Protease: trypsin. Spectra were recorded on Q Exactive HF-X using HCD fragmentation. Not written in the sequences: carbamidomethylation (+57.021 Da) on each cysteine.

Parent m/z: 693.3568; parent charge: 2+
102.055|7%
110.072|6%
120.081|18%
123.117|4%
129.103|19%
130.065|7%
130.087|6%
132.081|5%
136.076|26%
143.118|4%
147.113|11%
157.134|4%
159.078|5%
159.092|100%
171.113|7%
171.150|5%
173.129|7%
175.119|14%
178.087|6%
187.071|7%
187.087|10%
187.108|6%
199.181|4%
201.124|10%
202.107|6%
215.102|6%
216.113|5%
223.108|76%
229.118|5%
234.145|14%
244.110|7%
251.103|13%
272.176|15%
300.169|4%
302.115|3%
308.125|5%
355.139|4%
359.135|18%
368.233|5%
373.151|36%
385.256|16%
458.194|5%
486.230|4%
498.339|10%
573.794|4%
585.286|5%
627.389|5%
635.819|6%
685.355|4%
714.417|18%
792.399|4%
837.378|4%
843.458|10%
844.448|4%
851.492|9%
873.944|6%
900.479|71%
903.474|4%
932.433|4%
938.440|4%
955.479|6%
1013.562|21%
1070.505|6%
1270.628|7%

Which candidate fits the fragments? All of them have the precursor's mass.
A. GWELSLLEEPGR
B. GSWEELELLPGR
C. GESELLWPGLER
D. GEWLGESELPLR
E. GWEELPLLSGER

Answer: D
In terms of matched b and y ions, the counts are 6 for A, 1 for B, 2 for C, 10 for D and 4 for E.

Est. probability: 99%
Identified fragments:
175.119	y1
385.256	y3
498.339	y4
714.417	y6
843.458	y7
900.479	y8
1013.562	y9
187.071	b2
373.151	b3
486.230	b4
368.233	y3-NH3
355.139	b3-H2O
159.078	a2
143.118	int LG-CO
171.113	int LG
272.176	int WL-CO
300.169	int WL
102.055	imm(E)
159.092	imm(W)
Probably co-isolated: SYGWDVVTVDGHDLEAVSK, 3+, precursor 693.00. Ions: y1 147.113, y2 234.145, b2 251.103, b3 308.125, y9 955.479, y10 1070.505, y12 1270.628